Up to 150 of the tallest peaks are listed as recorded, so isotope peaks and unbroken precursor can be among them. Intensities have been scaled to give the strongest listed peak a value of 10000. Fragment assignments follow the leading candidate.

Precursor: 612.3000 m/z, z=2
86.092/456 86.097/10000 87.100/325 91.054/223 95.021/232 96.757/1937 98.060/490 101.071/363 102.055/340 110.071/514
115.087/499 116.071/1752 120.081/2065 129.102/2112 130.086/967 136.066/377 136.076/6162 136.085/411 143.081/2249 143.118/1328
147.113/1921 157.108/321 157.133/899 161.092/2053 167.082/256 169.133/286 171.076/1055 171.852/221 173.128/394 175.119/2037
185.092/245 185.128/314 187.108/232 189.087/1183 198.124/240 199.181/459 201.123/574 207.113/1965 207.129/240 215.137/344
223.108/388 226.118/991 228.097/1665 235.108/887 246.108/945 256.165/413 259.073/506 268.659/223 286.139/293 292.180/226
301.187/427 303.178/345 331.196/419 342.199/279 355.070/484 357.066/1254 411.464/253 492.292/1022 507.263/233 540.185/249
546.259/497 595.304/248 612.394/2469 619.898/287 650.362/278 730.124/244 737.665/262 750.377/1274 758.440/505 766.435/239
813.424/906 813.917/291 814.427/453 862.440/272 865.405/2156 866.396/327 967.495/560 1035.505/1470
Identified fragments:
m/z 175.119: y1
m/z 492.292: y4
m/z 750.377: y6
m/z 865.405: y7
m/z 1035.505: y9
m/z 189.087: b2
m/z 246.108: b3
m/z 157.108: y1-H2O
m/z 171.076: b2-H2O
m/z 228.097: b3-H2O
m/z 161.092: a2
m/z 286.139: internal-GLD
m/z 86.097: immonium L/I
m/z 102.055: immonium E
m/z 120.081: immonium F
m/z 87.100: immonium L/I isotope
Peptide: STGLDEEGLFR
Conf.: high
Other contenders: none close
Calculated mass: 1222.5830 Da
Error: +2.0 ppm
Observed mass: 1222.585 Da
Order taken from the database: S1-T2, G8-F10

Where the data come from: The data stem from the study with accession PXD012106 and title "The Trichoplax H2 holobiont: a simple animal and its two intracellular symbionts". The sample was sourced from Trichoplax sp. H2. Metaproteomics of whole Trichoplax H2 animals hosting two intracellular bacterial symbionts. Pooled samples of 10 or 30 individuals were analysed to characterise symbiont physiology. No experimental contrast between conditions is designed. The sample: material: whole animals. Digestion of the proteins employed trypsin. The mass spectrometer used was Q Exactive, with HCD as the fragmentation method.